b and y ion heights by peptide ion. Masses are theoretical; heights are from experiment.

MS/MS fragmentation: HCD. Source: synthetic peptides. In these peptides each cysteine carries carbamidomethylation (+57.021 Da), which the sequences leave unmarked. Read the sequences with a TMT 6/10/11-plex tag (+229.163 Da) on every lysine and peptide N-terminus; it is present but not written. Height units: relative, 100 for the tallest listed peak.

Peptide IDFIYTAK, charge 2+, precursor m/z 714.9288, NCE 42
m/z: 343.254 height: 25 annotation: b1
m/z: 376.276 height: 68 annotation: y1
m/z: 447.313 height: 20 annotation: y2
m/z: 458.281 height: 100 annotation: b2
m/z: 548.361 height: 20 annotation: y3
m/z: 605.350 height: 48 annotation: b3
m/z: 711.424 height: 27 annotation: y4
m/z: 718.434 height: 26 annotation: b4
m/z: 824.508 height: 8 annotation: y5
m/z: 881.497 height: 11 annotation: b5
m/z: 971.576 height: 6 annotation: y6
m/z: 982.545 height: 5 annotation: b6
m/z: 1086.603 height: 3 annotation: y7

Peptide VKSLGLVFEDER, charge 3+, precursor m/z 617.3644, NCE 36
m/z: 175.119 height: 22 annotation: y1
m/z: 304.162 height: 100 annotation: y2
m/z: 329.239 height: 5 annotation: b1
m/z: 343.752 height: 5 annotation: b2²⁺
m/z: 387.268 height: 9 annotation: b3²⁺
m/z: 419.188 height: 6 annotation: y3
m/z: 443.810 height: 12 annotation: b4²⁺
m/z: 472.321 height: 20 annotation: b5²⁺
m/z: 528.863 height: 39 annotation: b6²⁺
m/z: 548.231 height: 1 annotation: y4
m/z: 578.397 height: 39 annotation: b7²⁺
m/z: 651.931 height: 13 annotation: b8²⁺
m/z: 695.299 height: 7 annotation: y5
m/z: 716.452 height: 9 annotation: b9²⁺
m/z: 761.427 height: 7 annotation: y11²⁺
m/z: 773.966 height: 72 annotation: b10²⁺
m/z: 794.368 height: 6 annotation: y6
m/z: 838.487 height: 9 annotation: b11²⁺
m/z: 886.613 height: 1 annotation: b4
m/z: 907.452 height: 2 annotation: y7
m/z: 943.634 height: 4 annotation: b5
m/z: 964.473 height: 11 annotation: y8
m/z: 1056.718 height: 4 annotation: b6
m/z: 1077.557 height: 3 annotation: y9
m/z: 1155.786 height: 2 annotation: b7
m/z: 1164.589 height: 4 annotation: y10
m/z: 1521.847 height: 1 annotation: y11

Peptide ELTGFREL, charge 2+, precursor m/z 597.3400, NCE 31
m/z: 132.102 height: 9 annotation: y1
m/z: 261.145 height: 5 annotation: y2
m/z: 359.213 height: 48 annotation: b1
m/z: 417.246 height: 4 annotation: y3
m/z: 467.271 height: 100 annotation: b6²⁺
m/z: 472.297 height: 30 annotation: b2
m/z: 531.793 height: 62 annotation: b7²⁺
m/z: 564.314 height: 4 annotation: y4
m/z: 573.345 height: 42 annotation: b3
m/z: 621.336 height: 16 annotation: y5
m/z: 630.366 height: 73 annotation: b4
m/z: 722.383 height: 47 annotation: y6
m/z: 777.434 height: 56 annotation: b5
m/z: 835.467 height: 79 annotation: y7

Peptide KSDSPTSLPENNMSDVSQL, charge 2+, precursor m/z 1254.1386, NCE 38
m/z: 132.102 height: 1 annotation: y1
m/z: 260.160 height: 3 annotation: y2
m/z: 347.193 height: 4 annotation: y3
m/z: 587.428 height: 29 annotation: b1
m/z: 674.460 height: 8 annotation: b2
m/z: 686.398 height: 4 annotation: b9²⁺
m/z: 750.919 height: 14 annotation: b10²⁺
m/z: 789.487 height: 100 annotation: b3
m/z: 807.941 height: 15 annotation: b11²⁺
m/z: 864.962 height: 15 annotation: b12²⁺
m/z: 876.519 height: 26 annotation: b4
m/z: 930.482 height: 5 annotation: b13²⁺
m/z: 973.572 height: 2 annotation: b5
m/z: 973.998 height: 2 annotation: b14²⁺
m/z: 1031.512 height: 13 annotation: b15²⁺
m/z: 1074.620 height: 14 annotation: b6
m/z: 1081.046 height: 1 annotation: b16²⁺
m/z: 1161.652 height: 41 annotation: b7
m/z: 1233.542 height: 2 annotation: y11
m/z: 1274.736 height: 46 annotation: b8
m/z: 1500.831 height: 3 annotation: b10
m/z: 1614.874 height: 2 annotation: b11

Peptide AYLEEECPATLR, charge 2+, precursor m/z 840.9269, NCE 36
m/z: 175.119 height: 67 annotation: y1
m/z: 288.203 height: 11 annotation: y2
m/z: 301.207 height: 100 annotation: b1
m/z: 389.251 height: 9 annotation: y3
m/z: 464.271 height: 76 annotation: b2
m/z: 557.341 height: 29 annotation: y5
m/z: 577.355 height: 46 annotation: b3
m/z: 706.397 height: 67 annotation: b4
m/z: 717.371 height: 67 annotation: y6
m/z: 835.440 height: 57 annotation: b5
m/z: 846.414 height: 41 annotation: y7
m/z: 964.482 height: 62 annotation: b6
m/z: 975.456 height: 47 annotation: y8
m/z: 1104.499 height: 47 annotation: y9
m/z: 1124.513 height: 70 annotation: b7
m/z: 1217.583 height: 44 annotation: y10
m/z: 1292.603 height: 13 annotation: b9
m/z: 1380.646 height: 57 annotation: y11
m/z: 1393.651 height: 10 annotation: b10
m/z: 1506.735 height: 15 annotation: b11

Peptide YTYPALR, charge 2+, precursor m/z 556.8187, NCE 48
m/z: 175.119 height: 100 annotation: y1
m/z: 288.203 height: 8 annotation: y2
m/z: 359.240 height: 3 annotation: y3
m/z: 393.234 height: 45 annotation: b1
m/z: 456.293 height: 21 annotation: y4
m/z: 494.281 height: 80 annotation: b2
m/z: 619.356 height: 7 annotation: y5
m/z: 657.345 height: 62 annotation: b3
m/z: 720.404 height: 7 annotation: y6
m/z: 754.397 height: 5 annotation: b4
m/z: 825.434 height: 5 annotation: b5